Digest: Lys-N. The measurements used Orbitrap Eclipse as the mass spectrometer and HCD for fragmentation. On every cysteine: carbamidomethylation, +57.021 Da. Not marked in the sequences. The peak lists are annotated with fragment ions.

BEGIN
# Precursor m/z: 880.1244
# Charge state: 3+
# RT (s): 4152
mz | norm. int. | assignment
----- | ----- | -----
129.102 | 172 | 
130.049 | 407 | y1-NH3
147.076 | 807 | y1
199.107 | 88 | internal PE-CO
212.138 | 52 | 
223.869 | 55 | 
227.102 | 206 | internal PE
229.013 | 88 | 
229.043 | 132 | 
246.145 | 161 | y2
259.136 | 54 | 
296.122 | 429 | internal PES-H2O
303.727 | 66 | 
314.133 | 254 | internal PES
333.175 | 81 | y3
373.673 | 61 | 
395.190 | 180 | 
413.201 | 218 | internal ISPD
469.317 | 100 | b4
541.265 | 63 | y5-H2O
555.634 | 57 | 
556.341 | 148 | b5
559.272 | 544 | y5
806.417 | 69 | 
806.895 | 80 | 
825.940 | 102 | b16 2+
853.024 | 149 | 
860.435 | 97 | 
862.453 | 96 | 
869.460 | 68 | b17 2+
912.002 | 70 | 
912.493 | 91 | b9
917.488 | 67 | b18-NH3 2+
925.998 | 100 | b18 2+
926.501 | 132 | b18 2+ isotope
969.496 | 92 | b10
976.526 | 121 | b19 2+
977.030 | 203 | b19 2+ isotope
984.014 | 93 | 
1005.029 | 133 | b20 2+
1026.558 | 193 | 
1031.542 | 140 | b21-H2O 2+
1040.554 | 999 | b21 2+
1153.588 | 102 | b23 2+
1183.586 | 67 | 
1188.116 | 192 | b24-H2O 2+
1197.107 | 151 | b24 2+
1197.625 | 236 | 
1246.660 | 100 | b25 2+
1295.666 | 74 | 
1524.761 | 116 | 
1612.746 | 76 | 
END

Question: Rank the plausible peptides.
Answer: KVQISPDSGGLPERSVSLTGAPESVQ
Conf.: confident, 99%

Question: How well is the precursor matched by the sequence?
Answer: The m/z calculates to 880.1276, so the error is -3.6 ppm.

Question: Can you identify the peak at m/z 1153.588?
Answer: m/z 1153.588 is identified as b23 2+, representing the first 23 residues (KVQISPDSGGLPERSVSLTGAPE), charge 2+.

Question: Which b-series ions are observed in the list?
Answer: b4, b5, b9, b10, b16, b17, b18, b19, b20, b21, b23, b24 and b25.